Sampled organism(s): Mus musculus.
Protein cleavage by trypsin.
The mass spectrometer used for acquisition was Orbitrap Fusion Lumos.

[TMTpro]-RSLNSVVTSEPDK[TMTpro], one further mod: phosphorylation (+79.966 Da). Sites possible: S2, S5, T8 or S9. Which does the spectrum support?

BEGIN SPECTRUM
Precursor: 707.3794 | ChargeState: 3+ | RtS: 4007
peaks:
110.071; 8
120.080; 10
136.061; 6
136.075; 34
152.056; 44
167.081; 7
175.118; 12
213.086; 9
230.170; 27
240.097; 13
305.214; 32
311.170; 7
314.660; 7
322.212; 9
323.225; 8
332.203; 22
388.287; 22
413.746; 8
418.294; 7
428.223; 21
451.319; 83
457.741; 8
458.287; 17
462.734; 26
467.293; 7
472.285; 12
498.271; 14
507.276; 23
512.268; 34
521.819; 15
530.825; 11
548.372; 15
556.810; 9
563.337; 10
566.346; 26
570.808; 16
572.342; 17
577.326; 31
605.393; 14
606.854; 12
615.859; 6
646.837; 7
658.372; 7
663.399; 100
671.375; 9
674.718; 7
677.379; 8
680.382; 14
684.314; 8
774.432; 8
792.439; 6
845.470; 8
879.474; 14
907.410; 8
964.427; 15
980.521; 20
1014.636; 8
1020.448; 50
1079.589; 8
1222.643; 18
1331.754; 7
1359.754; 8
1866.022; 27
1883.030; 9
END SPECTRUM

The answer is S2, corresponding to [TMTpro]-RS[Phospho]LNSVVTSEPDK[TMTpro]. Ion(s) b_2(2+) at 314.660 and b_4(2+) at 428.223: match for S2, no match for S5. The evidence from b_4(2+) at 428.223, b_7(2+) at 570.808 and y_6 at 980.521 fits S2 and not T8. Evidence: b_4(2+) at 428.223, b_7(2+) at 570.808 and y_6 at 980.521. Fits S2. Does not fit S9.

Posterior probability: 98%
Assigned peaks:
* 663.399 = y_3
* 451.319 = y_1
* 512.268 = b_6-H2O(2+)
* 305.214 = tag ion
* 462.734 = b_5-H2O(2+)
* 566.346 = y_2
* 332.203 = y_3(2+)
* 428.223 = b_4(2+)
* 980.521 = y_6
* 572.342 = b_8-H3PO4(2+)
* 570.808 = b_7(2+)
* 521.819 = b_7-H3PO4(2+)
* 680.382 = b_10-H3PO4(2+)
* 879.474 = y_5
* 472.285 = b_6-H3PO4(2+)
* 322.212 = b_3-H3PO4(2+)
* 213.086 = internal PD
* 1359.754 = b_10-H3PO4
* 774.432 = y_4-H2O
* 1079.589 = y_7
* 314.660 = b_2(2+)
* 674.718 = parent-H3PO4(3+)
* 792.439 = y_4
* 615.859 = b_9-H3PO4(2+)